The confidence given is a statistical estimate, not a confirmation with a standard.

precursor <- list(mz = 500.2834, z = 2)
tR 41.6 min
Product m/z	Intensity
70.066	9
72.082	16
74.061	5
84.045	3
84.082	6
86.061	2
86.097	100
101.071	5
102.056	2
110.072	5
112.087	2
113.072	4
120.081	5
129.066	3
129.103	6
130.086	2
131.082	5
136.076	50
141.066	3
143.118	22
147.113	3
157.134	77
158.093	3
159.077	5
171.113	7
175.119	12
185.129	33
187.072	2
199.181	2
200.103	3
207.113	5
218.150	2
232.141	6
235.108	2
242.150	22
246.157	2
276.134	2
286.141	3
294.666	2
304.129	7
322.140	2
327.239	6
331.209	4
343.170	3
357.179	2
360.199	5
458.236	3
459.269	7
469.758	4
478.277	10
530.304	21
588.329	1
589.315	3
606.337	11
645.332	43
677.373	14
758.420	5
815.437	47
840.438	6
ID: ALGIDAVNAR
ID confidence: very high
Theoretical neutral mass: 998.5509 Da | Error: +1.4 ppm | Bond coverage: 8 of 9 | Protein match: Extracellular solute-binding protein, family 5 (Pden_1807, A1B310) | Residues: 517-526
Identified fragments: 175.119 = y1; 246.157 = y2; 360.199 = y3; 459.269 = y4; 530.304 = y5; 645.332 = y6; 758.420 = y7; 815.437 = y8; 185.129 = b2; 242.150 = b3; 158.093 = y1-NH3; 343.170 = y3-NH3; 157.134 = a2; 143.118 = int(LG-CO); 159.077 = int(DA-CO); 171.113 = int(LG); 187.072 = int(DA); 286.141 = int(GID); 357.179 = int(GIDA); 72.082 = imm V; 86.097 = imm L/I; 112.087 = imm R-NH3

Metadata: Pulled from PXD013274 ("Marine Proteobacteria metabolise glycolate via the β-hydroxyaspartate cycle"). Organism of origin: Paracoccus denitrificans PD1222. Mid-exponential cells in minimal medium with succinate or glycolate; SDS lysis with heat and sonication, TCEP reduction, iodoacetamide alkylation, SP3 cleanup, trypsin digestion, C18 desalting; LC-MS/MS on Q Exactive. Recorded for this sample: strain: PD1222; material: cells; time: mid-exponential phase; extract: SDS lysate, tryptic peptides (SP3). The digest was prepared with trypsin. The peptides were measured on Q Exactive.